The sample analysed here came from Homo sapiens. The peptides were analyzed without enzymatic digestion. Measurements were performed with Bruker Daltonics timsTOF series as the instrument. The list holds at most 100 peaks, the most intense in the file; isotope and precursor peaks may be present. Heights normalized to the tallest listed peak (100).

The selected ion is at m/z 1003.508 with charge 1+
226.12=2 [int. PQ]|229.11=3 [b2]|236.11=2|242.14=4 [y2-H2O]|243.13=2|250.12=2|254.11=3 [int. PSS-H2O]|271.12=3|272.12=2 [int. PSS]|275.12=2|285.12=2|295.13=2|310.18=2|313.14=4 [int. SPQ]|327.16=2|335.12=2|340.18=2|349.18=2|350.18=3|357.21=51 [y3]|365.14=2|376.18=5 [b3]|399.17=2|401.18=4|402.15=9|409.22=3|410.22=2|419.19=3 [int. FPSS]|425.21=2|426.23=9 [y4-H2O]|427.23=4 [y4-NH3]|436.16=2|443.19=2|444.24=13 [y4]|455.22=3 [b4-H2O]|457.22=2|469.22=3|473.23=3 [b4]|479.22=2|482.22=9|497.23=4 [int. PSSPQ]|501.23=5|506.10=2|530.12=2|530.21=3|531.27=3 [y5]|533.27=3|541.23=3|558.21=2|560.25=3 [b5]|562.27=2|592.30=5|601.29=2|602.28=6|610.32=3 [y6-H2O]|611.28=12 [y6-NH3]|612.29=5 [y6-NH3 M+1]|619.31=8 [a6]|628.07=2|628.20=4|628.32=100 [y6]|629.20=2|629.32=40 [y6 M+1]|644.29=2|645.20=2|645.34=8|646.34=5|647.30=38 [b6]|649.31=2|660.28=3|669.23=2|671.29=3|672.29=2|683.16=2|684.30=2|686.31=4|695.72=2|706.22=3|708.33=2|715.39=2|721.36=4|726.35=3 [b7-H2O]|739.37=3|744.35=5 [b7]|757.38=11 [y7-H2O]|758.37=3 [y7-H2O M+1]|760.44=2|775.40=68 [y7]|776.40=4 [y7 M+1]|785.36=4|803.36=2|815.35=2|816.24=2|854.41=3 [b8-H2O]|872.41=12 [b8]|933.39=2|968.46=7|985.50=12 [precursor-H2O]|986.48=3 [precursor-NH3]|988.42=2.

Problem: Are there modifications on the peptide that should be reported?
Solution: None.

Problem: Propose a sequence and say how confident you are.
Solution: VEFPSSPQL
Conf.: 99%

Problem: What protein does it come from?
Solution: LIM and calponin homology domains-containing protein 1 (LIMCH1, Q9UPQ0), residues 676 to 684.

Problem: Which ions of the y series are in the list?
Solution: y3, y4, y5, y6 and y7.